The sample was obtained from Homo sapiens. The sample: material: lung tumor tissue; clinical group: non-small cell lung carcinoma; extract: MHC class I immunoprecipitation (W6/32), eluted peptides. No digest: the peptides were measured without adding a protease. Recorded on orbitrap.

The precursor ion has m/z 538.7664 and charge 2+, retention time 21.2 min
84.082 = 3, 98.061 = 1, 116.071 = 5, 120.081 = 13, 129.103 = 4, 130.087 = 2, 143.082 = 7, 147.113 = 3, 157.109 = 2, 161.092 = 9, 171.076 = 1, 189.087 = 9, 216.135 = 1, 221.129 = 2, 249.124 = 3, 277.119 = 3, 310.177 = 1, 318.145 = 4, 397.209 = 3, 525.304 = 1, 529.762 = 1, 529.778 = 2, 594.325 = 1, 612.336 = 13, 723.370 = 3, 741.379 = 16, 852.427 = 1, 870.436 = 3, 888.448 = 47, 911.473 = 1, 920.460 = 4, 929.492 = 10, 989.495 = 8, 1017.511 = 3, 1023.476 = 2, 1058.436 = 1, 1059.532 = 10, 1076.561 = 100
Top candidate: STFESKSYK (99%)
Formula: C48H73N11O17
Theoretical neutral mass: 1075.5186 Da
Intensity explained: 51%
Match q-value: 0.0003
Source protein: Fibrinogen alpha chain (FGA, P02671)
Location: 594-602
Protein's organism: Homo sapiens
Observed mass: 1075.518 Da
Stretches of unproven order: none
Matched peaks: 84.082 [immonium K-NH3] | 120.081 [immonium F] | 129.103 [y1-H2O] | 130.087 [y1-NH3] | 147.113 [y1] | 161.092 [a2] | 171.076 [b2-H2O] | 189.087 [b2] | 216.135 [int. SK] | 221.129 [int. TF-CO] | 249.124 [int. TF] | 277.119 [int. FE] | 310.177 [y2] | 318.145 [b3-H2O] | 397.209 [y3] | 525.304 [y4] | 529.762 [prec-H2O 2+] | 594.325 [y5-H2O] | 612.336 [y5] | 723.370 [y6-H2O] | 741.379 [y6] | 870.436 [y7-H2O] | 888.448 [y7] | 989.495 [y8]